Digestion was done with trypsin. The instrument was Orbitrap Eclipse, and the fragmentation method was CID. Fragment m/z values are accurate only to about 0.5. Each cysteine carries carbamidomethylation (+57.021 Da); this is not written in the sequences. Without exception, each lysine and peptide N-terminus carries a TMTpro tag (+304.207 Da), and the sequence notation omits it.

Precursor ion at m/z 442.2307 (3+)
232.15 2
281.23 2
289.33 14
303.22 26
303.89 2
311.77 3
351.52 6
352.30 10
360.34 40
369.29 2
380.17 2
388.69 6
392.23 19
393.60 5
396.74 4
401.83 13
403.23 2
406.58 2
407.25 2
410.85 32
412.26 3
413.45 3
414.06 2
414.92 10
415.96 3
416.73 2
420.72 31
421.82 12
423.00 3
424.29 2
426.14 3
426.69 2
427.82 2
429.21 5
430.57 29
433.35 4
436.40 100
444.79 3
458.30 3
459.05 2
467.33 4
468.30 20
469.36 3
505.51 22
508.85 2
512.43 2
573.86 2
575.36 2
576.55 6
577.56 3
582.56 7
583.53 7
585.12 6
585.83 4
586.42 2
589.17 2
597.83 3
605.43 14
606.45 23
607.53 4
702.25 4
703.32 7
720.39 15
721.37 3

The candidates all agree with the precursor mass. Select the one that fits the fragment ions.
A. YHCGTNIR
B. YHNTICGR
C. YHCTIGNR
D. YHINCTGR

Option B, YHNTICGR.

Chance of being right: 99%
Peak annotations: b2++ (303.22), b3++ (360.34), y3 (392.23), b4-H2O++ (401.83), b4++ (410.85), precursor-H2O+++ (436.40), b5++ (467.33), b1 (468.30), b1 iso1 (469.36), b2 (605.43), y5 (606.45), y5 iso1 (607.53), y6 (720.39), y6 iso1 (721.37)